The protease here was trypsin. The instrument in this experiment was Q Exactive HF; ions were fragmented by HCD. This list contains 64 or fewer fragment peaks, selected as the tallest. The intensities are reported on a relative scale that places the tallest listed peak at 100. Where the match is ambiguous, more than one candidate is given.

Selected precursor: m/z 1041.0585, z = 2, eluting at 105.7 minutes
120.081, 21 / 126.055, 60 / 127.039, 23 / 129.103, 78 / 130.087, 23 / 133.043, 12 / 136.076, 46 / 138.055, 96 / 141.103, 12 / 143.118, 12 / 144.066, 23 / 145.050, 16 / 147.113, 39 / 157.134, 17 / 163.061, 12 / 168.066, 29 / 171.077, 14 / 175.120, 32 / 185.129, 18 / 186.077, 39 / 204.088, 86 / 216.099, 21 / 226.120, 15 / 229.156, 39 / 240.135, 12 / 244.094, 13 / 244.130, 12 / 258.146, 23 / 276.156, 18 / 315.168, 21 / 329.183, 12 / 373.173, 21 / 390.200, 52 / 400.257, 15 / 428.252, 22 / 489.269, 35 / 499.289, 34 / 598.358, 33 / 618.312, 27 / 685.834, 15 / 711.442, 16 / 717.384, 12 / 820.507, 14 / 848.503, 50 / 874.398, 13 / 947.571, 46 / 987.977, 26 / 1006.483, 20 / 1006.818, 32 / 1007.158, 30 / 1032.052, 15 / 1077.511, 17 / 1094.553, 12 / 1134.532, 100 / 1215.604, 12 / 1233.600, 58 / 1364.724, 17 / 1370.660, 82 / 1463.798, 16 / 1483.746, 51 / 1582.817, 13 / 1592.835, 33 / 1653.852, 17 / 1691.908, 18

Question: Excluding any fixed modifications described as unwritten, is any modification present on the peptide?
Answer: No, none.

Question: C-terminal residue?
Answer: K (lysine).

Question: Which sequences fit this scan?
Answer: LASGVAVLHVGGSSEVEVNEK
Chance of being right: 99%
Lower-ranked matches: none

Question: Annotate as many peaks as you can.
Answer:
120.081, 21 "none" / 126.055, 60 "none" / 127.039, 23 "none" / 129.103, 78 "y1-H2O" / 130.087, 23 "y1-NH3" / 133.043, 12 "none" / 136.076, 46 "none" / 138.055, 96 "none" / 141.103, 12 "none" / 143.118, 12 "none" / 144.066, 23 "none" / 145.050, 16 "none" / 147.113, 39 "y1" / 157.134, 17 "a2" / 163.061, 12 "none" / 168.066, 29 "none" / 171.077, 14 "none" / 175.120, 32 "none" / 185.129, 18 "b2" / 186.077, 39 "none" / 204.088, 86 "none" / 216.099, 21 "int. ASG" / 226.120, 15 "int. SGV-H2O" / 229.156, 39 "none" / 240.135, 12 "none" / 244.094, 13 "int. NE" / 244.130, 12 "int. SGV" / 258.146, 23 "y2-H2O" / 276.156, 18 "y2" / 315.168, 21 "int. ASGV" / 329.183, 12 "b4" / 373.173, 21 "y3-NH3" / 390.200, 52 "y3" / 400.257, 15 "a5" / 428.252, 22 "b5" / 489.269, 35 "y4" / 499.289, 34 "b6" / 598.358, 33 "b7" / 618.312, 27 "y5" / 685.834, 15 "y13++" / 711.442, 16 "b8" / 717.384, 12 "y6" / 820.507, 14 "a9" / 848.503, 50 "b9" / 874.398, 13 "none" / 947.571, 46 "b10" / 987.977, 26 "none" / 1006.483, 20 "none" / 1006.818, 32 "none" / 1007.158, 30 "none" / 1032.052, 15 "p-H2O++" / 1077.511, 17 "y10" / 1094.553, 12 "none" / 1134.532, 100 "y11" / 1215.604, 12 "none" / 1233.600, 58 "y12" / 1364.724, 17 "b15" / 1370.660, 82 "y13" / 1463.798, 16 "b16" / 1483.746, 51 "y14" / 1582.817, 13 "y15" / 1592.835, 33 "b17" / 1653.852, 17 "y16" / 1691.908, 18 "b18"

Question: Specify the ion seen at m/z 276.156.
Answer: Ion y2 is the peak at m/z 276.156: the last 2 residues (EK), charge 1+.

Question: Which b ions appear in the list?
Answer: b2, b4, b5, b6, b7, b8, b9, b10, b15, b16, b17 and b18.

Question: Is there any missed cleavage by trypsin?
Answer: None were missed.